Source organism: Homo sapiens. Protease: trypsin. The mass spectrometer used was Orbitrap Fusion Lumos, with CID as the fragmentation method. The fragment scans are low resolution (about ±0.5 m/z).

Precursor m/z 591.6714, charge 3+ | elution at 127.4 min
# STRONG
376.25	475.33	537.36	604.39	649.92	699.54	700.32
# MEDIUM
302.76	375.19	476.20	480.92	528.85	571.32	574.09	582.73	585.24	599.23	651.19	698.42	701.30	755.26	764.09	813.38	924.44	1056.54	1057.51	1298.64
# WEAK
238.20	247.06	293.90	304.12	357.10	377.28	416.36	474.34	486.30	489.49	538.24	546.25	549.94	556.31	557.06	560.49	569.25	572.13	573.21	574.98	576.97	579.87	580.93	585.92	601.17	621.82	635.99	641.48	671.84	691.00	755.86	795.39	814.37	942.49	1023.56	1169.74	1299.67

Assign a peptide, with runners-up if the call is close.
VFGAPEVLENLEVK[+229.1629]
Estimated probability: 0.99

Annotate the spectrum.
238.20 y2(2+), 247.06 b2, 302.76 y3(2+), 304.12 b3, 357.10 b4-H2O, 375.19 b4, 376.25 y1, 377.28 y1 isotope, 416.36 y5(2+), 475.33 y2, 476.20 y2 isotope, 480.92 y6(2+), 537.36 y7(2+), 585.24 b11(2+), 601.17 b6, 604.39 y3, 649.92 b12(2+), 651.19 y9(2+), 699.54 b13(2+), 764.09 y12(2+), 795.39 b8-H2O, 813.38 b8, 814.37 b8 isotope, 924.44 b9-H2O, 1056.54 b10, 1057.51 b10 isotope, 1169.74 b11, 1298.64 b12, 1299.67 b12 isotope

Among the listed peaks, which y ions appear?
y1, y2, y3, y5, y6, y7, y9 and y12.

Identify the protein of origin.
Nuclear pore membrane glycoprotein 210 (NUP210, Q8TEM1), residues 1711 to 1724.